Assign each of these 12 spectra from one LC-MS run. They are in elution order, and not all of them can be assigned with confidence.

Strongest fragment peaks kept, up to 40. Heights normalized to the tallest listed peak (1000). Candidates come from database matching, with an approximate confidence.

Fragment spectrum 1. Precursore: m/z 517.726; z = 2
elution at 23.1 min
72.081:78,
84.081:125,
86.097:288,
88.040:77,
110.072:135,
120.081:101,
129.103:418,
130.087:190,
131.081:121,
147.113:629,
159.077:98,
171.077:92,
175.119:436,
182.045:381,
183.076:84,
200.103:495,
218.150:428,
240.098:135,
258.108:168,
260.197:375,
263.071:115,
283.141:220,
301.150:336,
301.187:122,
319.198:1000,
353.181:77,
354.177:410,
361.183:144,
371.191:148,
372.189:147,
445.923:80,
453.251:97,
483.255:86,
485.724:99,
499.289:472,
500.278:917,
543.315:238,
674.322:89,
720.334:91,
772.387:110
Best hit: DM[+15.9949]NDPEAVK 0.90
Share of listed intensity explained: 21%
Bonds covered: 3 of 8
Interpreted peaks: y1 = 147.113; y5 = 543.315; y7 = 772.387; b2 = 263.071; y1-H2O = 129.103; y1-NH3 = 130.087; a1 = 88.040; parent-CH4SO++ = 485.724; imm(V) = 72.081; imm(K-NH3) = 84.081

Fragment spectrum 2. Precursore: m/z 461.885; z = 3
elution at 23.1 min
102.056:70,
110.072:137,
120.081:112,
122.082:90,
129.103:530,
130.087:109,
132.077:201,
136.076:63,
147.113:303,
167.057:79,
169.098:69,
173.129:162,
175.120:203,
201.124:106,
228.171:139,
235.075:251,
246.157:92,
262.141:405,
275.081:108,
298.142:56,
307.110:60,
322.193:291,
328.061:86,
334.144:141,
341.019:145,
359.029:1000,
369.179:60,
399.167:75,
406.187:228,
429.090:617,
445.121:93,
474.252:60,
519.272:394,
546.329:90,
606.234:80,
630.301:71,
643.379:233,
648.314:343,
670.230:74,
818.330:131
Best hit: M[+15.9949]FGM[+15.9949]GGGAPAEAKK 0.90
Share of listed intensity explained: 25%
Bonds covered: 4 of 13
Interpreted peaks: y1 = 147.113; y5 = 546.329; y6 = 643.379; y6++ = 322.193; b7 = 670.230; y1-H2O = 129.103; y1-NH3 = 130.087; b7-CH4SO = 606.234; imm(E) = 102.056; imm(F) = 120.081

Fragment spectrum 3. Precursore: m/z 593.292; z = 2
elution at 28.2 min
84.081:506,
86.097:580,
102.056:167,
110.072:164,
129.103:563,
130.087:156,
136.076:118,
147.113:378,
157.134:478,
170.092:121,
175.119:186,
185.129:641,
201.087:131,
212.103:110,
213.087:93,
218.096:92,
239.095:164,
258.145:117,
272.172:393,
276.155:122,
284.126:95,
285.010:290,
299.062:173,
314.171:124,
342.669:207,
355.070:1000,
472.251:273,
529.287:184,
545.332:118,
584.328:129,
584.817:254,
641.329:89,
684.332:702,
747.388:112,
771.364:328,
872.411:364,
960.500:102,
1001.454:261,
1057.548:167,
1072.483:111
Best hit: LAETSPDAEPR 0.99
Share of listed intensity explained: 50%
Bonds covered: 8 of 10
Interpreted peaks: y1 = 175.119; y2 = 272.172; y4 = 472.251; y6 = 684.332; y6++ = 342.669; y7 = 771.364; y8 = 872.411; y9 = 1001.454; y10 = 1072.483; b2 = 185.129; b3 = 314.171; a2 = 157.134; internal-AE = 201.087; internal-PD = 213.087; internal-PDA = 284.126; imm(L/I) = 86.097; imm(E) = 102.056

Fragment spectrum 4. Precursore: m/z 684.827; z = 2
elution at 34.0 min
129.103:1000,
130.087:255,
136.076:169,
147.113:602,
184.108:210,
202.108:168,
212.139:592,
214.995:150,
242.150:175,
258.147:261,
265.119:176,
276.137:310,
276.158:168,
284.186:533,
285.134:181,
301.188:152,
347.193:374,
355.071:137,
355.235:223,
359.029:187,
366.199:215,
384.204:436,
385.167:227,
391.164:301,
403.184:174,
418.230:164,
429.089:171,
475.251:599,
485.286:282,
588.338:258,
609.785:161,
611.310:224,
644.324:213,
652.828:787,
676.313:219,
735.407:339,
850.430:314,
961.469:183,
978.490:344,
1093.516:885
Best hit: M[+15.9949]KDQDFLGAAEK 0.99
Share of listed intensity explained: 60%
Bonds covered: 11 of 11
Interpreted peaks: y1 = 147.113; y2 = 276.158; y3 = 347.193; y4 = 418.230; y5 = 475.251; y6 = 588.338; y7 = 735.407; y8 = 850.430; y9 = 978.490; y11++ = 611.310; b2 = 276.137; b3 = 391.164; y1-H2O = 129.103; y1-NH3 = 130.087; y2-H2O = 258.147; y9-NH3 = 961.469; b2-CH4SO = 212.139; parent-CH4SO++ = 652.828; parent-NH3++ = 676.313; internal-LGA = 242.150

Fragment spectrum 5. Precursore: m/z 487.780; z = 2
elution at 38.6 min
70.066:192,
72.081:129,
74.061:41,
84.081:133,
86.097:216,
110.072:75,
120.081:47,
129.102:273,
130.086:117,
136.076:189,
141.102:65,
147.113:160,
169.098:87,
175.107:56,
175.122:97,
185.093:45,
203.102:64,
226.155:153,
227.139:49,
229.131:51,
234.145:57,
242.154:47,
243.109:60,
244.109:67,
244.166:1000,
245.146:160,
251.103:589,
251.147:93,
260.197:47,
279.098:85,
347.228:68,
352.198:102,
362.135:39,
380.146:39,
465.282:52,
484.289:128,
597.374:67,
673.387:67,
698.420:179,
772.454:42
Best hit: TTVAELAAAK 0.90
Share of listed intensity explained: 26%
Bonds covered: 3 of 9
Interpreted peaks: y1 = 147.113; y7 = 673.387; y8 = 772.454; b2 = 203.102; y1-H2O = 129.102; y1-NH3 = 130.086; b2-H2O = 185.093; a1 = 74.061; a2 = 175.107; imm(V) = 72.081; imm(K-NH3) = 84.081; imm(L/I) = 86.097
Looks chimeric with: DYTIHLSK, charge 2, m/z 488.76; its peaks: y2 = 234.145; b2 = 279.098; y3 = 347.228; b3 = 380.146; y4 = 484.289; y5 = 597.374; y6 = 698.420

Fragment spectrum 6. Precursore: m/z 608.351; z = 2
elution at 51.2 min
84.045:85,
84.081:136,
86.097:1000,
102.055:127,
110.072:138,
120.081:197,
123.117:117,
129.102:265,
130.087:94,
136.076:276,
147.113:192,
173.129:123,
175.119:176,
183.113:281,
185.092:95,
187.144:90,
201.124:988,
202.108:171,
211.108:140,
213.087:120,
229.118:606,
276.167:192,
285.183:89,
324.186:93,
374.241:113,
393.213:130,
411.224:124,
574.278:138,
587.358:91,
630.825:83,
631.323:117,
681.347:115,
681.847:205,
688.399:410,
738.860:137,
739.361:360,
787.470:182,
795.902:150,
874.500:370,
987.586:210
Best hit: EVLSVTNVQVK 0.99
Share of listed intensity explained: 59%
Bonds covered: 7 of 10
Interpreted peaks: y1 = 147.113; y3 = 374.241; y5 = 587.358; y6 = 688.399; y7 = 787.470; y8 = 874.500; y9 = 987.586; b2 = 229.118; y1-H2O = 129.102; y1-NH3 = 130.087; b2-H2O = 211.108; b4-H2O = 411.224; a1 = 102.055; a2 = 201.124; imm(E-H2O) = 84.045; imm(K-NH3) = 84.081; imm(L/I) = 86.097

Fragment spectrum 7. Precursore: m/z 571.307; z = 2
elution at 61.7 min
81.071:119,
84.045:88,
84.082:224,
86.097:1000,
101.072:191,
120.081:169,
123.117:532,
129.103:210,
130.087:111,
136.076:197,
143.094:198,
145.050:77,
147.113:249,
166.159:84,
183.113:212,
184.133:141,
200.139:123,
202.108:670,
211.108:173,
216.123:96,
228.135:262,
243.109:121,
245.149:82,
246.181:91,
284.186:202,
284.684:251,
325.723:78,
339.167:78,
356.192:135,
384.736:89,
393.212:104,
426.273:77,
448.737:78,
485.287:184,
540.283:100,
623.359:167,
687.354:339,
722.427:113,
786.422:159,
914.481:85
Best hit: LNQVFM[+15.9949]FVK 0.99
Share of listed intensity explained: 55%
Bonds covered: 6 of 8
Interpreted peaks: y1 = 147.113; y2 = 246.181; y4 = 540.283; y5 = 687.354; y6 = 786.422; y7 = 914.481; b2 = 228.135; b3 = 356.192; y1-H2O = 129.103; y1-NH3 = 130.087; y5-CH4SO = 623.359; y6-CH4SO = 722.427; b2-NH3 = 211.108; b3-NH3 = 339.167; a2 = 200.139; internal-NQ = 243.109; imm(Q-NH3) = 84.045; imm(K-NH3) = 84.082; imm(L/I) = 86.097; imm(Q) = 101.072; imm(F) = 120.081

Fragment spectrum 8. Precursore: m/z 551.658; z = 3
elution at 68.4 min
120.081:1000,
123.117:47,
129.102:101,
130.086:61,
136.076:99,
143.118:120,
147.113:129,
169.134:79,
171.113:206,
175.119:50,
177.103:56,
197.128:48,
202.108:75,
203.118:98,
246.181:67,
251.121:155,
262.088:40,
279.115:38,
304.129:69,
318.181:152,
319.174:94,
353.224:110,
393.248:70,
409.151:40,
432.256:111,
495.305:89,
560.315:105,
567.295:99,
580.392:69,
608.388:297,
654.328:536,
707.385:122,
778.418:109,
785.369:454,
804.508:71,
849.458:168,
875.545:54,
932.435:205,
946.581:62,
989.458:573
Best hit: RPGALLPVAAFQIGSR 0.99
Share of listed intensity explained: 41%
Bonds covered: 10 of 15
Interpreted peaks: y1 = 175.119; y3 = 319.174; y4 = 432.256; y5 = 560.315; y6 = 707.385; y7 = 778.418; y8 = 849.458; b5 = 495.305; b6 = 608.388; b7++ = 353.224; b8 = 804.508; b9 = 875.545; b10 = 946.581; a6 = 580.392; imm(F) = 120.081

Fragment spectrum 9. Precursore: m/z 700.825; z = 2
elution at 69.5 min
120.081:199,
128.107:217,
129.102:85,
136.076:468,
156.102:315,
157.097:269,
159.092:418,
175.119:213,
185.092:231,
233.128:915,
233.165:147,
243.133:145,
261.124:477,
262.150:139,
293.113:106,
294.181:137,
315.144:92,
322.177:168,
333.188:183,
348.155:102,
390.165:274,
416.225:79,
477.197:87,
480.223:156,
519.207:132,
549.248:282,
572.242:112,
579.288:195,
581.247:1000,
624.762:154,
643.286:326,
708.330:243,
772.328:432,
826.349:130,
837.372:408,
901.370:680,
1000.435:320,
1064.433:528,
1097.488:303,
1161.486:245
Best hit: FLWQFNGDM[+15.9949]AR 0.60
Interpreted peaks: y1 = 175.119; y7 = 826.349; a2 = 233.165; imm(F) = 120.081; imm(W) = 159.092

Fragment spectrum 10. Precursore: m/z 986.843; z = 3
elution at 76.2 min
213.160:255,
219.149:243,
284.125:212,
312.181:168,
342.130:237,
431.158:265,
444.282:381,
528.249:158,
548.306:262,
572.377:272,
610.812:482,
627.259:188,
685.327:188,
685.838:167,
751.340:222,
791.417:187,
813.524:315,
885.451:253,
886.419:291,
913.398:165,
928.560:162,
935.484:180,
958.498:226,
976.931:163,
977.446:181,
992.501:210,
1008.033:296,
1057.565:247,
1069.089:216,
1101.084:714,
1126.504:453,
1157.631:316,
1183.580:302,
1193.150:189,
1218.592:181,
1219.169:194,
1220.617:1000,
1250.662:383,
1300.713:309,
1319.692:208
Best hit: EETVDALSVVARPVEGM[+15.9949]VDTLDELKAR 0.90
Share of listed intensity explained: 27%
Bonds covered: 7 of 26
Interpreted peaks: y17++ = 958.498; y18++ = 1008.033; y19++ = 1057.565; y20++ = 1101.084; y21++ = 1157.631; y22++ = 1193.150; y23++ = 1250.662; y20-CH4SO++ = 1069.089; b3-H2O = 342.130; b6-H2O = 627.259

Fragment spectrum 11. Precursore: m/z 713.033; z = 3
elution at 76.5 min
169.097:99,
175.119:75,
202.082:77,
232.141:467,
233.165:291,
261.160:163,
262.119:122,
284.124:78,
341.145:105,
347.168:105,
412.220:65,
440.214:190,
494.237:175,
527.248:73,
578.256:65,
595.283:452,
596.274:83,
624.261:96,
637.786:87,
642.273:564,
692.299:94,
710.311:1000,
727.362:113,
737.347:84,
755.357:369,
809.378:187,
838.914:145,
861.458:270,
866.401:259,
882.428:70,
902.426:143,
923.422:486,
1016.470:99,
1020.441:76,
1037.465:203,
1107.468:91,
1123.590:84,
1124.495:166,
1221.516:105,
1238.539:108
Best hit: FLLSPGDHFYVPVNNVYR 0.90
Share of listed intensity explained: 14%
Bonds covered: 6 of 17
Interpreted peaks: y1 = 175.119; y7 = 861.458; y9 = 1123.590; y14++ = 838.914; y15++ = 882.428; b2 = 261.160; a2 = 233.165

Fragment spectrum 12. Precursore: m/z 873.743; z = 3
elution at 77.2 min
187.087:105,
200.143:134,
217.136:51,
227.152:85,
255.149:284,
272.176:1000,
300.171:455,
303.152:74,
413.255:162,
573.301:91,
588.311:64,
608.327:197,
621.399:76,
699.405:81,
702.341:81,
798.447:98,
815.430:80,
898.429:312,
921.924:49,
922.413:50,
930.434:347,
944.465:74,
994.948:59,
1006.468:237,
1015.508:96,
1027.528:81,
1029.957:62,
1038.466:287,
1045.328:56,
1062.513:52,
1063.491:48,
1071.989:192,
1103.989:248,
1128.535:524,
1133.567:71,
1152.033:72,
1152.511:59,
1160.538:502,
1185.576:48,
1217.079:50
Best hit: WILMSEPNYM[+15.9949]STWQLDNYRR 0.90
Share of listed intensity explained: 70%
Bonds covered: 7 of 19
Interpreted peaks: y4 = 608.327; y14++ = 930.434; y15++ = 994.948; y16++ = 1038.466; y17++ = 1103.989; y18++ = 1160.538; y19++ = 1217.079; b2 = 300.171; b3 = 413.255; y14-CH4SO++ = 898.429; y14-NH3++ = 921.924; y16-CH4SO++ = 1006.468; y16-NH3++ = 1029.957; y17-CH4SO++ = 1071.989; y18-CH4SO++ = 1128.535; a2 = 272.176

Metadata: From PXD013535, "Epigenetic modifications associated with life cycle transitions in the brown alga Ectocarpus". Taxon: Ectocarpus siliculosus. Conditions of this sample: strain: Ec32; material: histones from isolated nuclei; extract: acid-extracted histones, SDS-PAGE gel band, protease digest. The sample was digested using trypsin. The fragmentation method was HCD, and the measurements were made on Q Exactive HF-X.